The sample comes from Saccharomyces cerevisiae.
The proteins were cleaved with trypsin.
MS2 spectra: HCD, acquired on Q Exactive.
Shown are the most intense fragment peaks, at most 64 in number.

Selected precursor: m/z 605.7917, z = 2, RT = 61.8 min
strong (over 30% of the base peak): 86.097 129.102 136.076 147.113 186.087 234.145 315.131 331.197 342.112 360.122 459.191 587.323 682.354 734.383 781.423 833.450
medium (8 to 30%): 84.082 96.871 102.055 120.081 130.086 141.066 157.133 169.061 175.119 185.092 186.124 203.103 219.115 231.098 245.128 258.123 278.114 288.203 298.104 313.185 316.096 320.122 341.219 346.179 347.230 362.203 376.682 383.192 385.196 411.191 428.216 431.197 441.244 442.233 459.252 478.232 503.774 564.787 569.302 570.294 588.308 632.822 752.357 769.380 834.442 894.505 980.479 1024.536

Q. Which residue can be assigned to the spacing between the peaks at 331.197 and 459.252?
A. It works out to 128.055, which fits glutamine (Q) (residue mass 128.059).

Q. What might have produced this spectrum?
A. ETM[Oxidation]VFQQPSK
Assignment confidence: 0.99

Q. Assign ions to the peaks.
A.
y1+: 147.11
y2+: 234.15
y3+: 331.20
y4+: 459.25
y6+: 734.38
y7+: 833.45
y8+: 980.48
b2+: 231.10
y1-H2O+: 129.10
y1-NH3+: 130.09
y3-H2O+: 313.19
y4-H2O+: 441.24
y4-NH3+: 442.23
y5-H2O+: 569.30
y5-NH3+: 570.29
b3-H2O+: 360.12
b4-H2O+: 459.19
a1+: 102.06
a2+: 203.10
Imm-K-NH3: 84.08
Imm-F: 120.08